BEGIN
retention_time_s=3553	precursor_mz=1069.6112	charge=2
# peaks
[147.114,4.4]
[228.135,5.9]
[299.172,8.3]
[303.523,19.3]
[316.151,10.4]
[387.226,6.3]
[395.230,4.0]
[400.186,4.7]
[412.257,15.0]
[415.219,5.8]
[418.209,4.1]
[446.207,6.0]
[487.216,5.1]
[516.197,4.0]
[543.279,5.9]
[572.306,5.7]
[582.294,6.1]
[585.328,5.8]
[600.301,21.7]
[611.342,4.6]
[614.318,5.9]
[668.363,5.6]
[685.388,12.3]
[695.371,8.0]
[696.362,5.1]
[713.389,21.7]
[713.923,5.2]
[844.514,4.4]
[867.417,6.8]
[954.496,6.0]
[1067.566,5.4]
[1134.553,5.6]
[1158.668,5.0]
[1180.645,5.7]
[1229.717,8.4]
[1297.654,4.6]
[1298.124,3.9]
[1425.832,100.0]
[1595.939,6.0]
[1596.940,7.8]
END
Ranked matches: {"LSDVQGIPVATNVATAELLVK": "probable"}
Mods: none
Monoisotopic mass: 2137.1994 Da
Precursor mass error: +3.9 ppm
Explained intensity: 68%
Bond coverage: 9 of 20
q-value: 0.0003
From protein: Methylglyoxal synthase (mgsA, A0ABT6THU2)
Residues: 98-118
Observed mass: 2137.208 Da
Residues whose order the peaks leave open: L1-D3, P8-V9, T11-V13, A14-V20
Peak identities: y1 at 147.11 | y8 at 844.51 | y11 at 1158.67 | y12 at 1229.72 | y14 at 1425.83 | y16 at 1595.94 | b3 at 316.15 | b4 at 415.22 | b5 at 543.28 | b6 at 600.30 | b7 at 713.39 | b6-H2O at 582.29 | b7-H2O at 695.37 | b7-NH3 at 696.36 | a4 at 387.23 | a6 at 572.31 | a7 at 685.39 | internal VQ at 228.14 | internal QGI at 299.17 | internal DVQG at 400.19 | y16 iso1 at 1596.94

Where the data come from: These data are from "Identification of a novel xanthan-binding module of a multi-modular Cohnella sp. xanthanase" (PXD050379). Sample source (organism): Cohnella sp. Experimental condition: strain: 56 VKM B-36720; genome: JAZDQE000000000; material: culture supernatant (secretome); extract: in-gel tryptic digest. The protease used was trypsin. Tandem mass spectra were obtained on Q Exactive HF by means of HCD fragmentation.